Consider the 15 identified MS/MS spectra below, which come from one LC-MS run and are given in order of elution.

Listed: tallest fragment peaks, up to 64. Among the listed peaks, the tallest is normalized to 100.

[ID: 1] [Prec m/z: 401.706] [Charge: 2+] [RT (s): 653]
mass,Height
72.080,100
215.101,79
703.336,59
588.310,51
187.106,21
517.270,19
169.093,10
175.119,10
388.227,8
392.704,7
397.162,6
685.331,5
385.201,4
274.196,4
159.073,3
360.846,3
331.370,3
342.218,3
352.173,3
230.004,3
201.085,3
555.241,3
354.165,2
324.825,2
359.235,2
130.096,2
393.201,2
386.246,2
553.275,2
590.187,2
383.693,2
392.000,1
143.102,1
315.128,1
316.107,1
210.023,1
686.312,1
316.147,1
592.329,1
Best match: VDAENVR 99%
PTMs: none
Molecular formula: C32H55N11O13
Fragment annotation:
72.080,imm(V)
175.119,y(1)
187.106,a(2)
201.085,internal AE
215.101,b(2)
315.128,internal AEN
352.173,y(6)^2
388.227,y(3)
392.704,precursor-H2O^2
393.201,precursor-NH3^2
517.270,y(4)
588.310,y(5)
685.331,y(6)-H2O
686.312,y(6)-NH3
703.336,y(6)

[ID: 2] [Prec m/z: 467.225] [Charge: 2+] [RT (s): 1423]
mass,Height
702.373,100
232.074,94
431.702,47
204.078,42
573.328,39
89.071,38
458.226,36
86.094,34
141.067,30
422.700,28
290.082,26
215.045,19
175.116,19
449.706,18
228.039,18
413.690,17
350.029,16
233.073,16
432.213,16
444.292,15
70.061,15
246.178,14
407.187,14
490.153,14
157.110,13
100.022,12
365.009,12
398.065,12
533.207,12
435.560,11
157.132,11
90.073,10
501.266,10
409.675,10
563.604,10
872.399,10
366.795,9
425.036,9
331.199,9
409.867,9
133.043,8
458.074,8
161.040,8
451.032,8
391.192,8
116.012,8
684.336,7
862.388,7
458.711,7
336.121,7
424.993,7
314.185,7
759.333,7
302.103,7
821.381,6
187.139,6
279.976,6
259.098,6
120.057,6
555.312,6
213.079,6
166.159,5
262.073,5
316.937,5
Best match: AC(cam)EELGVR 99%
PTMs: carbamidomethylation on C2
Molecular formula: C37H64N12O14S
Fragment annotation:
86.094,imm(L/I)
133.043,imm(C(cam))
175.116,y(1)
204.078,a(2)
232.074,b(2)
314.185,y(3)-NH3
331.199,y(3)
422.700,y(7)-H2O^2
431.702,y(7)^2
444.292,y(4)
458.226,precursor-H2O^2
458.711,precursor-NH3^2
490.153,b(4)
555.312,y(5)-H2O
573.328,y(5)
702.373,y(6)
759.333,b(7)
862.388,y(7)

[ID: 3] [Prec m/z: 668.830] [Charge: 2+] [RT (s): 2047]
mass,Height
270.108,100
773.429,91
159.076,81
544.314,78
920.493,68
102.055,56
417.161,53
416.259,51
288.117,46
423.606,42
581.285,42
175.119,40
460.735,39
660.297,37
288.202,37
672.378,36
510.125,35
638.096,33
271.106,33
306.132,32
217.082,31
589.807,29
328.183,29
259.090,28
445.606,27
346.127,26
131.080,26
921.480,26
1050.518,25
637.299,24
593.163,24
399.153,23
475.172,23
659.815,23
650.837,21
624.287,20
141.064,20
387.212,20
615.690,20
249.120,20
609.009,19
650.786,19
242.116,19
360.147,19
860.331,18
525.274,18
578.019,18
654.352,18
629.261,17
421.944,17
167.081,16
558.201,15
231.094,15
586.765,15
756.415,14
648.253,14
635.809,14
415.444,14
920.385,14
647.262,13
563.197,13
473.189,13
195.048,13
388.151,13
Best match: ASEEFTQQQLR 99%
PTMs: none
Molecular formula: C56H89N17O21
Fragment annotation:
102.055,imm(E)
131.080,a(2)
141.064,b(2)-H2O
159.076,b(2)
175.119,y(1)
217.082,internal SE
259.090,internal EE
270.108,b(3)-H2O
288.117,b(3)
288.202,y(2)
328.183,y(5)-NH3^2
387.212,y(6)^2
399.153,b(4)-H2O
416.259,y(3)
417.161,b(4)
525.274,y(8)^2
544.314,y(4)
581.285,y(9)-NH3^2
647.262,b(6)-H2O
659.815,precursor-H2O^2
672.378,y(5)
756.415,y(6)-NH3
773.429,y(6)
920.493,y(7)

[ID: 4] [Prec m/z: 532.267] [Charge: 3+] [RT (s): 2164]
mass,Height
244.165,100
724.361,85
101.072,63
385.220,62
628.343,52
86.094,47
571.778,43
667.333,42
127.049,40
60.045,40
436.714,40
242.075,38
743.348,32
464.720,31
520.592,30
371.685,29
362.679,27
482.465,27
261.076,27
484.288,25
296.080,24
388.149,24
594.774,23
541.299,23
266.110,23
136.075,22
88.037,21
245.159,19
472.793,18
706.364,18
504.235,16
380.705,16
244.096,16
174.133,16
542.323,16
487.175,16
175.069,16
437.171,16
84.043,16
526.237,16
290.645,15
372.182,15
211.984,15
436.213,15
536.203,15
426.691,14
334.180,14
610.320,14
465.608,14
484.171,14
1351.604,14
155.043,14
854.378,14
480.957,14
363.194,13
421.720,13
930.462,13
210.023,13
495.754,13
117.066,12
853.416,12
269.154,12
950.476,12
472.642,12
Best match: RVEVGSDQGPYYPK 99%
PTMs: none
Molecular formula: C71H107N19O23
Fragment annotation:
60.045,imm(S)
84.043,imm(E-H2O)
136.075,imm(Y)
244.165,y(2)
334.180,y(5)^2
362.679,y(6)^2
372.182,b(7)^2
385.220,b(3)
436.213,b(8)^2
464.720,b(9)^2
484.288,b(4)
504.235,b(10)-H2O^2
541.299,b(5)
594.774,b(11)^2
610.320,b(6)-H2O
628.343,b(6)
667.333,y(5)
724.361,y(6)
743.348,b(7)
853.416,b(8)-H2O
854.378,b(8)-NH3
1351.604,b(12)

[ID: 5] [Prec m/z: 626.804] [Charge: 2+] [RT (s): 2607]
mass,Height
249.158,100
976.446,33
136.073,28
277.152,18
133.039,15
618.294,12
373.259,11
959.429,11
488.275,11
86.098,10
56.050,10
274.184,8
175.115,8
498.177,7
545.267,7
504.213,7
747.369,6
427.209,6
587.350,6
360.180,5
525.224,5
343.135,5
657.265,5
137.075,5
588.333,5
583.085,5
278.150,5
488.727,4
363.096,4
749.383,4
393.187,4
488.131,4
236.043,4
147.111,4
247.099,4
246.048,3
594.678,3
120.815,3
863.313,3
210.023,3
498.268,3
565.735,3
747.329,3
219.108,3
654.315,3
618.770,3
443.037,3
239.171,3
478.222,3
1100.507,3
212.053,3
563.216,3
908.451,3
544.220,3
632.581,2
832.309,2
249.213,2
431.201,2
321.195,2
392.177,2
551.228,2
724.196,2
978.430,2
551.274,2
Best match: YIDNC(cam)VDVVR 99%
PTMs: carbamidomethylation on C5
Molecular formula: C53H85N15O18S
Fragment annotation:
86.098,imm(L/I)
136.073,imm(Y)
137.075,imm(Y) 13C
175.115,y(1)
249.158,a(2)
274.184,y(2)
277.152,b(2)
373.259,y(3)
392.177,b(3)
488.275,y(4)
488.727,y(8)^2
545.267,y(9)^2
587.350,y(5)
618.294,precursor-NH3^2
747.369,y(6)
863.313,b(7)-NH3
959.429,y(8)-NH3
976.446,y(8)

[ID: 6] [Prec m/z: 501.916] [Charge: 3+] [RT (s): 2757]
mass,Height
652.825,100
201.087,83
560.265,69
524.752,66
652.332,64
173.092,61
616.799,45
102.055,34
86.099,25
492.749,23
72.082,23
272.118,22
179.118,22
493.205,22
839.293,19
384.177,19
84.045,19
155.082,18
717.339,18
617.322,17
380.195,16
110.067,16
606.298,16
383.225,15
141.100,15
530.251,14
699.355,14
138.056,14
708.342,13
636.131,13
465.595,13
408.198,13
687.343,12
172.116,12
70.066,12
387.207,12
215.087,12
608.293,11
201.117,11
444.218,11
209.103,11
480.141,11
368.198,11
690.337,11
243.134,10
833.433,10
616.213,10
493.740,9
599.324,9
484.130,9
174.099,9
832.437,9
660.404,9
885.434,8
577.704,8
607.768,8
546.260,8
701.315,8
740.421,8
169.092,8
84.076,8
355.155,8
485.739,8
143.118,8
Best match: AEALAYAHAIGC(cam)TR 90%
PTMs: carbamidomethylation on C12
Molecular formula: C64H102N20O20S
Fragment annotation:
84.045,imm(E-H2O)
102.055,imm(E)
173.092,a(2)
201.087,b(2)
524.752,y(9)^2
560.265,y(10)^2
606.298,y(5)
608.293,y(11)-NH3^2
652.332,y(12)^2
690.337,b(7)
708.342,y(13)-NH3^2
885.434,y(8)

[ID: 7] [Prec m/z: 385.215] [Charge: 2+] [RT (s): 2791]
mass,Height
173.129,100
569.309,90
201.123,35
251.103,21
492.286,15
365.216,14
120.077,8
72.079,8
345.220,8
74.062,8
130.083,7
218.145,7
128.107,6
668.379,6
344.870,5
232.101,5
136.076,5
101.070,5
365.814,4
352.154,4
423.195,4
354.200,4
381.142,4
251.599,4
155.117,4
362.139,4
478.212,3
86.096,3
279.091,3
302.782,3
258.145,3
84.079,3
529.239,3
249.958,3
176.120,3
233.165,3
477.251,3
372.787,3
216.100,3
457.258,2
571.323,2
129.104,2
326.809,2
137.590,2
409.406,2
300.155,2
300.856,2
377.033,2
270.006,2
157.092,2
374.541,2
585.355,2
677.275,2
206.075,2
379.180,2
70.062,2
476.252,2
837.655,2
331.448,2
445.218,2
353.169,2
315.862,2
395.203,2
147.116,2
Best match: TVGFFAK 90%
PTMs: none
Molecular formula: C38H56N8O9
Fragment annotation:
72.079,imm(V)
129.104,y(1)-H2O
173.129,a(2)
201.123,b(2)
258.145,b(3)
365.216,y(3)
569.309,y(5)
668.379,y(6)

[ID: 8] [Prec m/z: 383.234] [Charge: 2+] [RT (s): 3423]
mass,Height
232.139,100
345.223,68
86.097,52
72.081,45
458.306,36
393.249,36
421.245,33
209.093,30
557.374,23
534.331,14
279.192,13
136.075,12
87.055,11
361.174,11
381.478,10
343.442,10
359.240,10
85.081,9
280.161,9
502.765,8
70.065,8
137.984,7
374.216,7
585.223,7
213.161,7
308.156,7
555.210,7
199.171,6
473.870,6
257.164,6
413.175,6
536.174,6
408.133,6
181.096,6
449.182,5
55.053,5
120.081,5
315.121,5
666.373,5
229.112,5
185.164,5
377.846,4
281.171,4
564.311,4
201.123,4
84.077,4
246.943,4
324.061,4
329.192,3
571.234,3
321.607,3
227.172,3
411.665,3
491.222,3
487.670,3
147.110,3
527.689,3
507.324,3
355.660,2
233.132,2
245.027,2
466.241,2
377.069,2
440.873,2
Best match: (pyro)-QPVLLGR 90%
PTMs: cyclisation to pyroglutamate on the N-terminus
Molecular formula: C35H60N10O9
Fragment annotation:
70.065,imm(P)
72.081,imm(V)
86.097,imm(L/I)
181.096,a(2)
209.093,b(2)
227.172,internal LL
232.139,y(2)
279.192,y(5)^2
280.161,a(3)
308.156,b(3)
345.223,y(3)
393.249,a(4)
421.245,b(4)
458.306,y(4)
534.331,b(5)
557.374,y(5)

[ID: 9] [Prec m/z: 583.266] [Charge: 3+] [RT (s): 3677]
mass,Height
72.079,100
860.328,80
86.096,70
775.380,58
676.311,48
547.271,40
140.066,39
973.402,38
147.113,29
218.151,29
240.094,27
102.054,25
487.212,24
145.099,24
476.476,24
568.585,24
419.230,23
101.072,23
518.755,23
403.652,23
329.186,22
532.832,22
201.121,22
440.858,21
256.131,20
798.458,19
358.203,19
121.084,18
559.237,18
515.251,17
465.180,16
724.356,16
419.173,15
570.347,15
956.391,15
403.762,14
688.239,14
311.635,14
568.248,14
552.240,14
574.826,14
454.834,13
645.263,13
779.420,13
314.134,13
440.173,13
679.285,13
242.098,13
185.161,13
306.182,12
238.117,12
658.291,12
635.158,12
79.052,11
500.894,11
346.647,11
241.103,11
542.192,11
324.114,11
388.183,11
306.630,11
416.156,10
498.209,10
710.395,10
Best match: TAEQEADDIVEEAEAK 90%
PTMs: none
Molecular formula: C71H114N18O33
Fragment annotation:
72.079,imm(V)
86.096,imm(L/I)
101.072,imm(Q)
102.054,imm(E)
145.099,a(2)
147.113,y(1)
201.121,y(2)-NH3
218.151,y(2)
329.186,y(3)-H2O
547.271,y(5)
559.237,b(5)
658.291,y(6)-H2O
676.311,y(6)
775.380,y(7)
860.328,b(8)
956.391,b(9)-NH3
973.402,b(9)

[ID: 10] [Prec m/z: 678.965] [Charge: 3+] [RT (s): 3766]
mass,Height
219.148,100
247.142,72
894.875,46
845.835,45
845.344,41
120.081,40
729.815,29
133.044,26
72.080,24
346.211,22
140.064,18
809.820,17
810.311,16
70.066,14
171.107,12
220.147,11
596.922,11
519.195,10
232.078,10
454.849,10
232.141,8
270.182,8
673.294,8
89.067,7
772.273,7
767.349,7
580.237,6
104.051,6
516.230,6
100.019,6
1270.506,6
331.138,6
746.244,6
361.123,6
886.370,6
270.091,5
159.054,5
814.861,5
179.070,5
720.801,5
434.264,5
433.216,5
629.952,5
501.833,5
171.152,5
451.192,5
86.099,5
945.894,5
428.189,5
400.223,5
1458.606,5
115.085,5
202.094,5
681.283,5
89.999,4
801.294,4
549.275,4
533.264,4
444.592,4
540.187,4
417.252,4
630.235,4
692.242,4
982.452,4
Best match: FVVAC(cam)PMC(cam)ATMYEDGRK 90%
PTMs: carbamidomethylation on C5 and carbamidomethylation on C8
Molecular formula: C86H135N23O26S4
Fragment annotation:
70.066,imm(P)
72.080,imm(V)
104.051,imm(M)
120.081,imm(F)
133.044,imm(C(cam))
219.148,a(2)
247.142,b(2)
270.182,internal VVA
346.211,b(3)
417.252,b(4)
596.922,y(15)^3
673.294,precursor-NH3^3
681.283,y(11)^2
720.801,y(12)-H2O^2
729.815,y(12)^2
809.820,y(13)^2
845.344,y(14)^2
886.370,y(15)-NH3^2
894.875,y(15)^2
1458.606,y(12)

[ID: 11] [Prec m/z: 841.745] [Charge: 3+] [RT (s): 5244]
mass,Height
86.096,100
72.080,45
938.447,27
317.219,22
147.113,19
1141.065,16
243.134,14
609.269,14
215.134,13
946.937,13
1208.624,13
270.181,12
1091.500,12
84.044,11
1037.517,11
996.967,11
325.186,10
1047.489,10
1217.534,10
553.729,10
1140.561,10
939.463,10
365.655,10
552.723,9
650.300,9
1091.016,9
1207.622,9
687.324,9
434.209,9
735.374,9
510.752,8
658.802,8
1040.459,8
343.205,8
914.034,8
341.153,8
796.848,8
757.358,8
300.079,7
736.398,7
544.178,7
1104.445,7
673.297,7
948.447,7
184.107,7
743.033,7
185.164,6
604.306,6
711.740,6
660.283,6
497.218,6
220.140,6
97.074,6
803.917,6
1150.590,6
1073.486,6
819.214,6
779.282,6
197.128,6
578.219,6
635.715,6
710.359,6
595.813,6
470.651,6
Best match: NPIGDYSNDQLVGLVDSQYQGLK 90%
PTMs: none
Molecular formula: C110H171N29O39
Fragment annotation:
72.080,imm(V)
84.044,imm(Q-NH3)
86.096,imm(L/I)
147.113,y(1)
184.107,a(2)
270.181,internal LVG
317.219,y(3)
325.186,b(3)
510.752,y(9)-NH3^2
595.813,y(11)-NH3^2
604.306,y(11)^2
660.283,b(6)
736.398,y(6)
938.447,y(8)
1037.517,y(9)
1091.016,y(20)-H2O^2
1091.500,y(20)-NH3^2
1104.445,b(10)
1150.590,y(10)
1207.622,y(11)
1208.624,y(11) 13C
1217.534,b(11)

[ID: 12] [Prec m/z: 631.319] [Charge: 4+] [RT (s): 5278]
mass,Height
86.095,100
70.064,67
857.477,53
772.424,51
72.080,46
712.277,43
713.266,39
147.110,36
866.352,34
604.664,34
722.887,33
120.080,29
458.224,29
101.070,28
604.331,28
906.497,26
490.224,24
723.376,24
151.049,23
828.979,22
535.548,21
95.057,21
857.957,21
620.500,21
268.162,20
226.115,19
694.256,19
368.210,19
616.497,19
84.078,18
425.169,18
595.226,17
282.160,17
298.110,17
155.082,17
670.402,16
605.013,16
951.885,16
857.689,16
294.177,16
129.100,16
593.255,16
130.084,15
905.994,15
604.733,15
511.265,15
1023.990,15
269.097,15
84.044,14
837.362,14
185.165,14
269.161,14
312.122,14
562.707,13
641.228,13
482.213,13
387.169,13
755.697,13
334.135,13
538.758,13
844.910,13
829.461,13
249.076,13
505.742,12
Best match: EEHMNAPGLVIRPDEVQEALFK 90%
PTMs: none
Molecular formula: C111H176N30O35S
Fragment annotation:
70.064,imm(P)
72.080,imm(V)
84.044,imm(E-H2O)
86.095,imm(L/I)
101.070,imm(Q)
120.080,imm(F)
129.100,y(1)-H2O
130.084,y(1)-NH3
147.110,y(1)
155.082,internal PG
294.177,y(2)
368.210,y(6)^2
425.169,b(8)-NH3^2
490.224,b(9)^2
604.331,y(16)^3
604.664,y(16)^3 13C
641.228,b(5)
694.256,b(6)-H2O
712.277,b(6)
722.887,y(12)^2
772.424,y(13)^2
828.979,y(14)^2
844.910,b(15)^2
857.477,y(15)^2
866.352,b(8)
905.994,y(16)^2
906.497,y(16)^2 13C

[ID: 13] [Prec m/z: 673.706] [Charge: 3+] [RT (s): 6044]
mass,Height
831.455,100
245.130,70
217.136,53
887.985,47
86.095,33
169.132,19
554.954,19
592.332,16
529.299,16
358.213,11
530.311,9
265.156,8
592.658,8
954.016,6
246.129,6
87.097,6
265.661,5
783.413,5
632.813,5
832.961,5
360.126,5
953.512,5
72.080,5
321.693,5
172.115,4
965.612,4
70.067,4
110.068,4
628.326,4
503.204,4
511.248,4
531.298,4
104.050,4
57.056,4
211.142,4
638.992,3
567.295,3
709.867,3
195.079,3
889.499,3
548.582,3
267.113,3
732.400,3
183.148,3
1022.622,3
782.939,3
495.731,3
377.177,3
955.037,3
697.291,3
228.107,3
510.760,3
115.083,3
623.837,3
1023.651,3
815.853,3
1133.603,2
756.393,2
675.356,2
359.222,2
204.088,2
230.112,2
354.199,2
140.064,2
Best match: IMLPFEEHGPILLPGVTR 90%
PTMs: none
Molecular formula: C94H151N23O24S
Fragment annotation:
70.067,imm(P)
72.080,imm(V)
86.095,imm(L/I)
104.050,imm(M)
110.068,imm(H)
183.148,internal LP-CO
211.142,internal LP
217.136,a(2)
245.130,b(2)
265.156,y(5)^2
321.693,y(6)^2
358.213,b(3)
529.299,y(5)
592.332,y(16)^3
632.813,b(11)^2
697.291,internal PFEEHG
782.939,y(14)^2
831.455,y(15)^2
887.985,y(16)^2
953.512,y(17)^2
954.016,y(17)^2 13C
965.612,y(9)
1022.622,y(10)

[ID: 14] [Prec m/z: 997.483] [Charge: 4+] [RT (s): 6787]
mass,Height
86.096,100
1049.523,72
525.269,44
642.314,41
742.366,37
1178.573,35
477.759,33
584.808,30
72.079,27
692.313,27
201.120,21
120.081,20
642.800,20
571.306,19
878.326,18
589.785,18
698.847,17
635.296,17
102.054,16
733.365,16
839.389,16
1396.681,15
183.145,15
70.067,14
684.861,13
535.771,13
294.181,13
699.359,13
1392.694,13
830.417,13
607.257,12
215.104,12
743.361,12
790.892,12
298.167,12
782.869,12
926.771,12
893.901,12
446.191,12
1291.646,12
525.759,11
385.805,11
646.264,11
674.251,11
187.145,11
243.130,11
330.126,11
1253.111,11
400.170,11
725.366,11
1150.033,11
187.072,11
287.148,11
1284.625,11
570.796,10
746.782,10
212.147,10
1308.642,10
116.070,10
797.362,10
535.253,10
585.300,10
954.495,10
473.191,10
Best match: ARPEGLTSAADVDISPLSDVLDDEGATIEPLFGTTEER 90%
PTMs: none
Molecular formula: C170H272N44O66
Fragment annotation:
70.067,imm(P)
72.079,imm(V)
86.096,imm(L/I)
102.054,imm(E)
120.081,imm(F)
187.072,internal EG
215.104,internal DV
243.130,internal IE
330.126,internal DVD
477.759,b(10)^2
525.269,y(9)^2
584.808,b(12)^2
589.785,y(10)^2
635.296,y(5)
642.314,b(13)^2
692.313,y(6)
698.847,b(14)^2
733.365,b(15)-H2O^2
742.366,b(15)^2
790.892,b(16)^2
839.389,y(7)
954.495,b(10)
1049.523,y(9)
1178.573,y(10)
1291.646,y(11)
1392.694,y(12)
1396.681,b(14)

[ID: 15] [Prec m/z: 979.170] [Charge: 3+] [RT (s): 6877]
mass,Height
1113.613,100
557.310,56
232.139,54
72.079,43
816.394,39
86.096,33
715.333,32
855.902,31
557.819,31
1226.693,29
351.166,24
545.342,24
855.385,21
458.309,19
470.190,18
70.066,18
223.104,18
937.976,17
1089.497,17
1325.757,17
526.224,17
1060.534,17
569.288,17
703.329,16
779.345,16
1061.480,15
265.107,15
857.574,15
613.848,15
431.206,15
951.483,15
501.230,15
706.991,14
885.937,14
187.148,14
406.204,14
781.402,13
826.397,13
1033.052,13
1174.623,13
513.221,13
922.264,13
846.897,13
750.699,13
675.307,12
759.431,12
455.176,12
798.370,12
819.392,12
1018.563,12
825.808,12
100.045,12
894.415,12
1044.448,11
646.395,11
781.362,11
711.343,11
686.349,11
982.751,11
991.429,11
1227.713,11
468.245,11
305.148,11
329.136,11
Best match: GMETVANIGTSPSTTYVLPQELTSLLGR 90%
PTMs: none
Molecular formula: C127H211N33O44S
Fragment annotation:
70.066,imm(P)
72.079,imm(V)
86.096,imm(L/I)
232.139,y(2)
431.206,internal ELTS
458.309,y(4)
545.342,y(5)
557.310,y(10)^2
569.288,internal PQELT
613.848,y(11)^2
646.395,y(6)
798.370,b(8)-H2O
816.394,b(8)
855.385,b(9)-H2O
1044.448,b(11)-NH3
1060.534,y(20)^2
1061.480,b(11)
1113.613,y(10)
1226.693,y(11)
1325.757,y(12)

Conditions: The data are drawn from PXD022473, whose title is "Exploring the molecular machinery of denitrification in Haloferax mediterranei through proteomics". Origin (species): Haloferax mediterranei ATCC 33500. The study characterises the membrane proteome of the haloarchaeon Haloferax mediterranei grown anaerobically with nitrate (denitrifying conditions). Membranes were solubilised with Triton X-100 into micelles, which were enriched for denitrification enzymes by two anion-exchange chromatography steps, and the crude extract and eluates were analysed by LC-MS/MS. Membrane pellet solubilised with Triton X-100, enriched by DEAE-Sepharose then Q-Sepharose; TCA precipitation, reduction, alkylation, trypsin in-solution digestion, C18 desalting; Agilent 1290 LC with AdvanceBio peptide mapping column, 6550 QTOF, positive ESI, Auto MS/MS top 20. Conditions of this sample: strain: R-4 (ATCC 33500); material: membrane fraction (detergent micelles); genotype: wild type; treatment: anaerobic with 50 mM nitrate (denitrifying); time: 6 days anaerobic incubation; medium: 20% salt water with 0.5% yeast extract; extract: Triton X-100 solubilised membrane proteins; method: reversed-phase peptide LC, positive ESI QTOF, Auto MS/MS. The protease used was trypsin. Which fragmentation method? CID.